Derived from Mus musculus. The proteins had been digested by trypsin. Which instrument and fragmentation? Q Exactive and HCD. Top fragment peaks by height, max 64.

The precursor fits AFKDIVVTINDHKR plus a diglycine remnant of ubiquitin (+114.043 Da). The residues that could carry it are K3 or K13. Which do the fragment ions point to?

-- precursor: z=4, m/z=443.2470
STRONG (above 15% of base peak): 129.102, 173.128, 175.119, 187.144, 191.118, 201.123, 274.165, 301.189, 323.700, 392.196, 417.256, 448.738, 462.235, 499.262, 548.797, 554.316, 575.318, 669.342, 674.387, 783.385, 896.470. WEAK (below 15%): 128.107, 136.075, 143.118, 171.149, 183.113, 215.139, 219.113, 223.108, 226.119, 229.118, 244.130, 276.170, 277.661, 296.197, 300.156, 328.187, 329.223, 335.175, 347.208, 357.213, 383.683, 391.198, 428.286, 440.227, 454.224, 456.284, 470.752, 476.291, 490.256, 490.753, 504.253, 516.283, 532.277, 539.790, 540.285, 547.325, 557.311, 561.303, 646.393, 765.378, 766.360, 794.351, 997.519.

Looking at y7^2 at 499.262, b5 at 575.318 and y5 at 783.385, the match is with K13, not with K3. The site is K13: AFKDIVVTINDHK[+114.0429]R.

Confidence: 0.99
Identified fragments:
  175.12 y1
  417.26 y2
  554.32 y3
  277.66 y3^2
  669.34 y4
  335.18 y4^2
  783.39 y5
  392.20 y5^2
  896.47 y6
  448.74 y6^2
  997.52 y7
  499.26 y7^2
  548.80 y8^2
  219.11 b2
  347.21 b3
  462.24 b4
  575.32 b5
  674.39 b6
  765.38 y5-18
  766.36 y5-17
  383.68 y5-17^2
  440.23 y6-17^2
  490.26 y7-18^2
  490.75 y7-17^2
  539.79 y8-18^2
  540.29 y8-17^2
  223.11 b4-17^2
  557.31 b5-18
  191.12 a2
  547.33 a5
  646.39 a6
  173.13 VT-28 internal
  183.11 VT-18 internal
  187.14 TI-28 internal
  201.12 VT internal
  215.14 TI internal
  229.12 DI internal
  244.13 KD internal
  276.17 FK internal
  328.19 DIV internal
  357.21 KDI internal
  391.20 FKD internal
  456.28 KDIV internal